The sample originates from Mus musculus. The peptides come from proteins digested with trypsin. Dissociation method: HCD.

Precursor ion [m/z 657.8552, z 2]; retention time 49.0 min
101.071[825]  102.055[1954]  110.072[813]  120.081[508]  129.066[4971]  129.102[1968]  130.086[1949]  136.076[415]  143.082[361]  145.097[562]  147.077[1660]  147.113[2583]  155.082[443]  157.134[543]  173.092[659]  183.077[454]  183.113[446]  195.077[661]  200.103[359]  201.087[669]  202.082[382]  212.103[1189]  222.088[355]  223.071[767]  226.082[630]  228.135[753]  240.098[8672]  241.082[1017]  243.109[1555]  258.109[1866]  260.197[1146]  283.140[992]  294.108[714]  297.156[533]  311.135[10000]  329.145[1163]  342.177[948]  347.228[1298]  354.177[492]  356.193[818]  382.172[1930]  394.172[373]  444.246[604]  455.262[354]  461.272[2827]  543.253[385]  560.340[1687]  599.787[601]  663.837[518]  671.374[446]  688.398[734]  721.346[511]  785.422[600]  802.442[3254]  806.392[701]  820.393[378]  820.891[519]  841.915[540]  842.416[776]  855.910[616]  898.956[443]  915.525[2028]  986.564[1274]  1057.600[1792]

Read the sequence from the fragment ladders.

A neutral mass of 1313.696 Da follows from the precursor at m/z 657.8552 with charge 2+.

y series read C-terminus first; origin at water plus a proton (19.018):
y1 147.113: +128.095 = K
y2 260.197: +113.084 = L/I
y3 347.228: +87.031 = S
y4 461.272: +114.044 = N
y5 560.340: +99.068 = V
y6 688.398: +128.058 = Q
y7 802.442: +114.044 = N
y8 915.525: +113.083 = L/I
y9 986.564: +71.039 = A
y10 1057.600: +71.036 = A
Last y -> MH+ (whole peptide): 257.10 = a gap consistent with A + W, or C(+57.02) + P, or E + Q

b series (read from the N-terminus; start 1.007, a proton):
b2 258.109: +257.102 = a gap consistent with A + W, or C(+57.02) + P, or E + Q
b3 329.145: +71.036 = A

Sequence with mass gaps: <257.102>AALNQVNSLK. L = Leu or Ile.

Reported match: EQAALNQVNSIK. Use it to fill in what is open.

- EQ: calculated 257.101, observed 257.102
Whole peptide: calculated 1313.694 Da, measured 1313.696.

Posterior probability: 0.99
Peak assignments: 101.071 Imm-Q, 102.055 a1, 129.102 y1-18, 130.086 y1-17, 143.082 AA internal, 147.113 y1, 200.103 QA internal, 202.082 NS internal, 228.135 LN internal, 240.098 b2-18, 241.082 b2-17, 243.109 NQ internal, 258.109 b2, 260.197 y2, 311.135 b3-18, 329.145 b3, 342.177 NQV internal, 347.228 y3, 356.193 LNQ internal, 382.172 b4-18, 444.246 y4-17, 455.262 LNQV internal, 461.272 y4, 560.340 y5, 671.374 y6-17, 688.398 y6, 785.422 y7-17, 802.442 y7, 915.525 y8, 986.564 y9, 1057.600 y10